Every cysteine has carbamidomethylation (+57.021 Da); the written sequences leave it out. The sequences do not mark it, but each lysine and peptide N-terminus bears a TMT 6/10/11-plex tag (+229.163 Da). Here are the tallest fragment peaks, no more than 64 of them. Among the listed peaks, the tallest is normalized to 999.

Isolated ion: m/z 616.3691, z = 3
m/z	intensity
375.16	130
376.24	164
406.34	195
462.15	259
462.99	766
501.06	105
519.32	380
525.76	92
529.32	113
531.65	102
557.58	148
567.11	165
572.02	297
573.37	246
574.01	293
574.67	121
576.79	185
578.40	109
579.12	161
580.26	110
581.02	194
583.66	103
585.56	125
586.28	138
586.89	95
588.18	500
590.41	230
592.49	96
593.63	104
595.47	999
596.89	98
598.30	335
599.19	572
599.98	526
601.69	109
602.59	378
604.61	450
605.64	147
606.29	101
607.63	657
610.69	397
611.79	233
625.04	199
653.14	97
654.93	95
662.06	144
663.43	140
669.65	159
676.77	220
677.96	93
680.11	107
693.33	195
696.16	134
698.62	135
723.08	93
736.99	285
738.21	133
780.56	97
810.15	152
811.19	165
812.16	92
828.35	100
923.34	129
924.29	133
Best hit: NIIQLIINAYSSIR (99%)
Molecular formula: C81[13C]4H144N21[15N]O23; Calculated mass: 1846.0879 Da; Precursor mass error: -1.3 ppm; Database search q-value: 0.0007; Protein match: Integrin beta-5 (Itgb5, O70309); Protein positions: 366-379
Peak annotations: y3 = 375.16 | y4 or y8++ = 462.15 | b7++ = 519.32 | b9-H2O++ = 602.59 | y5 = 625.04 | b10++ = 693.33 | y6 = 696.16 | b11++ = 736.99 | y7 = 810.15 | b5 = 811.19 | b5 13C = 812.16 | y8 = 923.34 | b6 = 924.29

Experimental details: The sample is from Mus musculus. The protease here was trypsin. Dissociation method: CID. Fragment tolerance: 0.5 m/z.